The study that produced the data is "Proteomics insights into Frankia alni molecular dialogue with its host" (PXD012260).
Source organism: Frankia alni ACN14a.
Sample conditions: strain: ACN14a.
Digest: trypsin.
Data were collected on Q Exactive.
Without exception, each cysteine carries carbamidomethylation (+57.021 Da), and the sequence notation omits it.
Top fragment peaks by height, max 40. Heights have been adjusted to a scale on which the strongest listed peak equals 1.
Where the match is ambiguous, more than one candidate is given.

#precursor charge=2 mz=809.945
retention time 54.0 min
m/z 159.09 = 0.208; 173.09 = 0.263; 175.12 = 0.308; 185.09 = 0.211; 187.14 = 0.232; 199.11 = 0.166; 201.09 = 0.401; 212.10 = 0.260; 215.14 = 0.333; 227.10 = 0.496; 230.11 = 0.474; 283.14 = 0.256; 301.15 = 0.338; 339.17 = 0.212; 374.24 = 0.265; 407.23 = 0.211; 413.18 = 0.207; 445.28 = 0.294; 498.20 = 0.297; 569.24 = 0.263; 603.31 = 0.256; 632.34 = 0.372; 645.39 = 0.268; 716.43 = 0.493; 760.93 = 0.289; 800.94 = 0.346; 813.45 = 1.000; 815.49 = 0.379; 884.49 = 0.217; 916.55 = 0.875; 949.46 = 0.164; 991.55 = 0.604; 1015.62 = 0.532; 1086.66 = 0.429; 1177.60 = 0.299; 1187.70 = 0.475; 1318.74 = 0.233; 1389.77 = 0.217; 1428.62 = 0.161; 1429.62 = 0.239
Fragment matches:
- 374.24: y4
- 445.28: y5 +A
- 645.39: y7 +SL
- 716.43: y8 +A
- 916.55: y10 +TV
- 1015.62: y11 +V
- 1086.66: y12 +A
- 1187.70: y13 +T
- 1318.74: y14 +M
- 1389.77: y15 +A
- 230.11: b2 +QT
- 301.15: b3 +A
- 212.10: b2-H2O
- 283.14: b3-H2O
- 800.94: prec-H2O++
- 173.09: int(TA)
Top hit: QTAMTAVTVASLAGGLK
Chance of being right: 99%
Mods: none
Elemental formula: C69H123N19O23S
Calculated mass: 1617.8760 Da
Bonds covered: 10 of 16
Protein match: Sugar transporter sugar binding protein (FRAAL0960, Q0RS39)
Location: 289-305
Protein's organism: Frankia alni
Neutral mass: 1617.875 Da